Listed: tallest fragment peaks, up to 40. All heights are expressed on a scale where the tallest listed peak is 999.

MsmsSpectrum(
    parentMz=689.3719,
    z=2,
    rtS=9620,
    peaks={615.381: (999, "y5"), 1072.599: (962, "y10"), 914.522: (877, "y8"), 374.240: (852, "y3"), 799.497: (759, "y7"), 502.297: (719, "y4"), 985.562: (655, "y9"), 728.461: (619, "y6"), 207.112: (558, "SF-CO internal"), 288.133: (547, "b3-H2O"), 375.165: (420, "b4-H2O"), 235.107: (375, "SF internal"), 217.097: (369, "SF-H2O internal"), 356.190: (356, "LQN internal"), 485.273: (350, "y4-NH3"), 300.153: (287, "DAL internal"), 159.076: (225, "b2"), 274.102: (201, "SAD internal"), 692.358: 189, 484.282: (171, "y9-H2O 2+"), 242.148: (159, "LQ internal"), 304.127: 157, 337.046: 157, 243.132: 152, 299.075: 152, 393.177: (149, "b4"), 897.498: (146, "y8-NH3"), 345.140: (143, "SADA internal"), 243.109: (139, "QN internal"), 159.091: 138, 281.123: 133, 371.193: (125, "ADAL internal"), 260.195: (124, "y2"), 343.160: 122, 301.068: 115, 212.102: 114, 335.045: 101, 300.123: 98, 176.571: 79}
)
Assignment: ASFSADALLQNLK
Reliability: 0.99
Also possible: none found
Precursor mass error: -0.5 ppm
Bond coverage: 10 of 12

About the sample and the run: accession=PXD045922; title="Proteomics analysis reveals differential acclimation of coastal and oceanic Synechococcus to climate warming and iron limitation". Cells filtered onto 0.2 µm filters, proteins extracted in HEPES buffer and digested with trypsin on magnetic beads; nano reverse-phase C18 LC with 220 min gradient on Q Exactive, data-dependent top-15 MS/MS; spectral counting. Conditions of this sample: organism: Synechococcus sp; material: cells; medium: Aquil synthetic seawater. Digestion of the proteins employed trypsin. Measurements were performed with Q Exactive as the instrument.